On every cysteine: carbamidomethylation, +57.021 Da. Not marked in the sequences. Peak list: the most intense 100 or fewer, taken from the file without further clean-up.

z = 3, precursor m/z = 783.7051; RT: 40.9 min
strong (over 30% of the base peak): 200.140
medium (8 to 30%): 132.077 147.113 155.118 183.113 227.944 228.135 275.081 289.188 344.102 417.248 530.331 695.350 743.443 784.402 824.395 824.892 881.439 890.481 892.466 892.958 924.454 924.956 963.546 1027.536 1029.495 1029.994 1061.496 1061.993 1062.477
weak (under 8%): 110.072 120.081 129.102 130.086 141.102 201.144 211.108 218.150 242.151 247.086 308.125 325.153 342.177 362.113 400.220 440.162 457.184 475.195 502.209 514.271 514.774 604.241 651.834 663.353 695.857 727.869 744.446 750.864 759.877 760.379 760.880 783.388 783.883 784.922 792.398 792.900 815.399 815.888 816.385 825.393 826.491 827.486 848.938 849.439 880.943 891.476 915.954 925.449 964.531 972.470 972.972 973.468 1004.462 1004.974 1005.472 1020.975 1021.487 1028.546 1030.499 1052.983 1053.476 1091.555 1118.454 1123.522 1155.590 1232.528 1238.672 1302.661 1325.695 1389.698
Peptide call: NINCSIEESFQHM(+15.99)GGVLQAAK [0.99]
Monoisotopic mass: 2348.0889 Da
Precursor error: +1.9 ppm
Matched intensity: 76%
Bond coverage: 17 of 20
Species: Heterocephalus glaber
Residues the ladder does not order: N1-I2, G14-V16
Matched peaks:
immonium H 110.072
immonium F 120.081
y1-H2O+ 129.102
y1-NH3+ 130.086
y1+ 147.113
a2+ 200.140
a2+ iso1 201.144
b2-NH3+ 211.108
y2+ 218.150
b2+ 228.135
int. LQ 242.151
int. NC-CO 247.086
int. NC 275.081
y3+ 289.188
b3-NH3+ 325.153
b3+ 342.177
int. NCS-H2O 344.102
int. NCS 362.113
y4-NH3+ 400.220
y4+ 417.248
int. INCS 475.195
b4+ 502.209
y10++ 514.271
y10++ iso1 514.774
y5+ 530.331
y12++ 651.834
y13-CH4SO++ 663.353
y13++ 695.350
y13++ iso1 695.857
y14-CH4SO++ 727.869
y8+ 743.443
y8+ iso1 744.446
y14-H2O++ 750.864
y14++ 759.877
y14++ iso1 760.379
y14++ iso2 760.880
y15-CH4SO++ 792.398
y15-CH4SO++ iso1 792.900
y15-H2O++ 815.399
y15-NH3++ 815.888
y15-NH3++ iso1 816.385
y15++ 824.395
y15++ iso1 824.892
y15++ iso2 825.393
y16-CH4SO++ 848.938
y16-CH4SO++ iso1 849.439
y16++ 880.943
y16++ iso1 881.439
y9+ 890.481
y17-NH3++ 915.954
y17++ 924.454
y17++ iso1 924.956
y18-CH4SO++ 972.470
y18-CH4SO++ iso1 972.972
y18-CH4SO++ iso2 973.468
y18++ 1004.462
y10+ 1027.536
y10+ iso1 1028.546
y19-CH4SO++ 1029.495
y19-CH4SO++ iso1 1029.994
y19-CH4SO++ iso2 1030.499
y19-NH3++ 1052.983
y19-NH3++ iso1 1053.476
y19++ 1061.496
y19++ iso1 1061.993
y11+ 1155.590
y12-CH4SO+ 1238.672
y12+ 1302.661
y13-CH4SO+ 1325.695
y13+ 1389.698

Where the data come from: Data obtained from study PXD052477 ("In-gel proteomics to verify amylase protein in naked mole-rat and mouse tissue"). The study covers Mus musculus and Heterocephalus glaber. Recorded for this sample: extract: in-gel tryptic digest. Proteins were subjected to digestion with trypsin. Tandem mass spectra were obtained on Orbitrap Exploris 480 by means of HCD fragmentation.